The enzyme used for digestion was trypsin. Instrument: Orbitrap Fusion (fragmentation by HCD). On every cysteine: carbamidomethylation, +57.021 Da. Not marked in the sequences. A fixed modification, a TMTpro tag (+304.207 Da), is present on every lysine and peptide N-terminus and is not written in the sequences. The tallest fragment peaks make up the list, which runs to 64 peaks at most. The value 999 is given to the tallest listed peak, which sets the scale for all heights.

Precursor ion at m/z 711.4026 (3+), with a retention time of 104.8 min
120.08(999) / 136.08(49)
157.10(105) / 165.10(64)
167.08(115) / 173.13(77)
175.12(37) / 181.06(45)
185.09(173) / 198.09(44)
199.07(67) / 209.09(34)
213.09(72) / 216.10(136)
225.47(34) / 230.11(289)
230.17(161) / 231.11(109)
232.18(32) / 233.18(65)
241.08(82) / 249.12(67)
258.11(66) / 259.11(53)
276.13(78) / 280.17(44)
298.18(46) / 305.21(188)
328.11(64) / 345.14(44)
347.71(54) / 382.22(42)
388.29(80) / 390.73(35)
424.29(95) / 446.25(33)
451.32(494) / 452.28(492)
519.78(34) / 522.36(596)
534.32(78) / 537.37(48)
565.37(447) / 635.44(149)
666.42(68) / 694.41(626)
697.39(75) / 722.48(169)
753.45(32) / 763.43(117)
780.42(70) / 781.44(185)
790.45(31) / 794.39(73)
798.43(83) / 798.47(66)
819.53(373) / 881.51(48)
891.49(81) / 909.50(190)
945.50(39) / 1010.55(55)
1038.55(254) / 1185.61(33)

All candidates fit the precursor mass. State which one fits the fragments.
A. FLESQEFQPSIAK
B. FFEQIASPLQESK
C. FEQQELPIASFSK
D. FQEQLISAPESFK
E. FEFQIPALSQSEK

Answer: A (FLESQEFQPSIAK). Ion matches (b and y): 12 for A, 2 for B, 2 for C, 2 for D and 2 for E.

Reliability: 99%
Ions assigned:
- 120.08: imm. F
- 157.10: PS-CO internal
- 167.08: PS-H2O internal
- 185.09: PS internal
- 198.09: SQ-H2O internal
- 216.10: SQ internal
- 230.11: QE-CO internal
- 258.11: QE internal
- 276.13: FQ internal
- 280.17: PSI-H2O internal
- 298.18: PSI internal
- 305.21: intact tag
- 345.14: ESQ internal
- 424.29: a1
- 451.32: y1
- 452.28: b1
- 522.36: y2
- 537.37: a2
- 565.37: b2
- 635.44: y3
- 666.42: a3
- 694.41: b3
- 722.48: y4
- 753.45: a4
- 763.43: b4-H2O
- 781.44: b4
- 819.53: y5
- 881.51: a5
- 891.49: b5-H2O
- 909.50: b5
- 1010.55: a6
- 1038.55: b6
- 1185.61: b7